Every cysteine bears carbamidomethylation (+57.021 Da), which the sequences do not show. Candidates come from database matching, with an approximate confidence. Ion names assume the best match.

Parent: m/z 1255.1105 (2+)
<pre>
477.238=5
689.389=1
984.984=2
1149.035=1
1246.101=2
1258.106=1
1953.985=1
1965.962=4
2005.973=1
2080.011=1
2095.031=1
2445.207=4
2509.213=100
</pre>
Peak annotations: 477.238 (y5) | 689.389 (y7) | 1149.035 (y22^2) | 1246.101 (p-H2O^2) | 1965.962 (y19) | 2080.011 (y20) | 2509.213 (p)
Candidates: {"VLGCNPGPM(ox)TLQGTNTYLVGTGSR": 0.60}
Precursor neutral mass: 2508.206 Da

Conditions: Organism: Mus musculus. Experimental condition: treatment: proximity-dependent biotinylation of Lima1 interactors; extract: anti-biotin antibody enrichment of biotinylated peptides. Protein digestion was performed with trypsin. Instrument used: timsTOF Pro. Fragment m/z values are singly charged equivalents where a charge could be assigned, and as recorded otherwise.